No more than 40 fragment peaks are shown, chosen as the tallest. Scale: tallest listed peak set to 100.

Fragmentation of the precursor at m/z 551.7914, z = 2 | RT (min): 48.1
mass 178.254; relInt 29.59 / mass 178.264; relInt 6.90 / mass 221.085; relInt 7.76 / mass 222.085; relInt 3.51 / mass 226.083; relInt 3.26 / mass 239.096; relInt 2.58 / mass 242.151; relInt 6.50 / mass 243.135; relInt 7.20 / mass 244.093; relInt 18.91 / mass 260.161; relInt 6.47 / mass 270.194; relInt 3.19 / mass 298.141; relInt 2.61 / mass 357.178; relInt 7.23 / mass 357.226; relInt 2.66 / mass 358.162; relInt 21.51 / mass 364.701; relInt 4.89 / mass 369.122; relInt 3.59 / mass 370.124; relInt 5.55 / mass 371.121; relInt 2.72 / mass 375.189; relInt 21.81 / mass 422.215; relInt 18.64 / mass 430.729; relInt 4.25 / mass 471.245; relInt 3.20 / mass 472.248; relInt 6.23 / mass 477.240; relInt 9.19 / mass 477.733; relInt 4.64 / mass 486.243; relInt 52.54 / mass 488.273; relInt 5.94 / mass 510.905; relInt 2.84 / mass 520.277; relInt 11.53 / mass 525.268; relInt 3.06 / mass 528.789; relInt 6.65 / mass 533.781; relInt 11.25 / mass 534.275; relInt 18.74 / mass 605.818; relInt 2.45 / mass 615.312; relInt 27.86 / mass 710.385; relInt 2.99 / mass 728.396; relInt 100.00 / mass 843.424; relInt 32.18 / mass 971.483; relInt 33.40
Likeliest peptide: RLSEEIDQL, 0.99
Formula: C46H79N13O18 | Calculated monoisotopic mass: 1101.5666 Da | Mass error: +1.5 ppm | Share of listed intensity explained: 74% | Bond coverage: 6 of 8
Annotation:
260.16,y2
375.19,y3
488.27,y4
270.19,b2
357.23,b3
615.31,b5
728.40,b6
364.70,b6++
843.42,b7
422.22,b7++
971.48,b8
486.24,b8++
242.15,y2-H2O
243.14,y2-NH3
357.18,y3-H2O
358.16,y3-NH3
471.25,y4-NH3
710.39,b6-H2O
477.24,b8-H2O++
477.73,b8-NH3++
244.09,internal DQ

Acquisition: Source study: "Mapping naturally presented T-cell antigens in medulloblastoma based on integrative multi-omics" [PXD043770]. The sample material stems from Homo sapiens. Sample details: material: brain tumor tissue; clinical group: medulloblastoma; extract: HLA class I immunoprecipitation (W6/32). Proteolytic digestion was not part of the sample preparation. Note that the data were acquired on Orbitrap Fusion Lumos with CID fragmentation.